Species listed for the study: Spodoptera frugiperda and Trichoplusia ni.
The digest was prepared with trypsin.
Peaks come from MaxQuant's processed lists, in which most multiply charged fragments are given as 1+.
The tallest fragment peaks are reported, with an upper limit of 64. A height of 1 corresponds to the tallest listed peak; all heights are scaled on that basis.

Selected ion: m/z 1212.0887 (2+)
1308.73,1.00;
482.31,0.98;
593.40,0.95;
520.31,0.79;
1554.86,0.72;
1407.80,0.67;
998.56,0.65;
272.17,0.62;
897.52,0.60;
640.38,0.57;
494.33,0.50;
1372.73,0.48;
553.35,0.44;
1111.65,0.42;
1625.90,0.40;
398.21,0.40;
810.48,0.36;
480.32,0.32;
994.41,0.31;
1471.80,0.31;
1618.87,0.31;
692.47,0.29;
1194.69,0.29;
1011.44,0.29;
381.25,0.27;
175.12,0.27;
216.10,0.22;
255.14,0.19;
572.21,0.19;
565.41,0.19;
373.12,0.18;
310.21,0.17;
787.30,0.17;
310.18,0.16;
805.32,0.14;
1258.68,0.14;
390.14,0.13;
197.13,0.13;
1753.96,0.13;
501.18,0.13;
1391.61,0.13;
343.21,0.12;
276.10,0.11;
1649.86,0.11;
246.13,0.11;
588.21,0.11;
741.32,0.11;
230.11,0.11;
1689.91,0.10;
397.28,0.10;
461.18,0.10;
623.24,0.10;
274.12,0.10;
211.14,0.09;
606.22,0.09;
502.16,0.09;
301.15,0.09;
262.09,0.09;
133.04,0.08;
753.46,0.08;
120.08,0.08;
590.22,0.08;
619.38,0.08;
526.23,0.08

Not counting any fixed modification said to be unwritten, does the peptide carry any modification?
Yes. What should be reported: oxidation on M6 and oxidation on M12.

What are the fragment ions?
mz,ion
175.12,y1
272.17,y2
482.31,y4
553.35,y5
640.38,y6
753.46,y7
810.48,y8
897.52,y9
998.56,y10
1111.65,y11
1258.68,y12
1372.73,y13
1471.80,y14
1618.87,y15
1689.91,y16
216.10,b2
606.22,b6
805.32,b8
255.14,y2-17
1194.69,y12-64
1308.73,y13-64
1407.80,y14-64
1554.86,y15-64
1625.90,y16-64
1753.96,y17-64
588.21,b6-18
741.32,b8-64
211.14,int. PL
262.09,int. NM[Oxidation]
276.10,int. M[Oxidation]Q
390.14,int. GGM[Oxidation]Q
120.08,imm. F

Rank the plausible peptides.
1. SQEGGM[Oxidation]QAFVNM[Oxidation]LTSGLSAPLPR (very high, 99%)

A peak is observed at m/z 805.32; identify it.
The peak at m/z 805.32 is the ion b8, which here means the first 8 residues (SQEGGMQA), charge 1+.

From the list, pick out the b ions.
b2, b6 and b8.

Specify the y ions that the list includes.
y1, y2, y4, y5, y6, y7, y8, y9, y10, y11, y12, y13, y14, y15 and y16.